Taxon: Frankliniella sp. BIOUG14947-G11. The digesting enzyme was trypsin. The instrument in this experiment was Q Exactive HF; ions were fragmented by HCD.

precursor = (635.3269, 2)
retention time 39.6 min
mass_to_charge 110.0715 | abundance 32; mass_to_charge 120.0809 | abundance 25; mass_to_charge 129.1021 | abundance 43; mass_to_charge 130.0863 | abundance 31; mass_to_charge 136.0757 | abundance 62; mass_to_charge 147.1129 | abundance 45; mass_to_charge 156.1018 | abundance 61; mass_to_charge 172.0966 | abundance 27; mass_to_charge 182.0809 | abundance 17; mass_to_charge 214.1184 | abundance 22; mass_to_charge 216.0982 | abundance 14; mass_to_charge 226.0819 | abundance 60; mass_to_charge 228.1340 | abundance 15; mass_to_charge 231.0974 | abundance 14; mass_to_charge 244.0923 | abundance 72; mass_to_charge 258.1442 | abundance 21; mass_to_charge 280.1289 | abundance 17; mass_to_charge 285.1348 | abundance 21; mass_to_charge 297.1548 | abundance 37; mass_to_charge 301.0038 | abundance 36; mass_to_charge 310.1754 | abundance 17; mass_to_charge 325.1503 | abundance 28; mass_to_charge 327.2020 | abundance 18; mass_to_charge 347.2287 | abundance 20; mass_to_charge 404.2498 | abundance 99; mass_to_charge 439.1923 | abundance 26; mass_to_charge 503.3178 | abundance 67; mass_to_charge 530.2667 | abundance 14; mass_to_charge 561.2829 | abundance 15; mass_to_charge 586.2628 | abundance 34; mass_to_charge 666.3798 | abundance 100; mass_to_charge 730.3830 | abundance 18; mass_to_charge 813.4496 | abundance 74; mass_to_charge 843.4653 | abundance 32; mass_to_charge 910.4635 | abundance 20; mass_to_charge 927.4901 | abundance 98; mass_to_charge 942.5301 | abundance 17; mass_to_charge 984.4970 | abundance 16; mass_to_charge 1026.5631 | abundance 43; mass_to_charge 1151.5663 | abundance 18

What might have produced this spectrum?
ENVNFYVGK[+72.0211]K
P(correct): 0.90

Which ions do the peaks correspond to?
666.3798 (y5) | 404.2498 (y3) | 927.4901 (y7) | 813.4496 (y6) | 244.0923 (b2) | 503.3178 (y4) | 136.0757 (imm. Y) | 226.0819 (b2-H2O) | 147.1129 (y1) | 129.1021 (y1-H2O) | 1026.5631 (y8) | 586.2628 (b5-H2O) | 130.0863 (y1-NH3) | 325.1503 (b3-H2O) | 439.1923 (b4-H2O) | 120.0809 (imm. F) | 214.1184 (int NV) | 258.1442 (int GK[+72.0211]) | 347.2287 (y2) | 910.4635 (y7-NH3) | 216.0982 (a2)

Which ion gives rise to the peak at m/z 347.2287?
The ion y2 accounts for m/z 347.2287: the last 2 residues (KK), charge 1+.

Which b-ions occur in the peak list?
b2.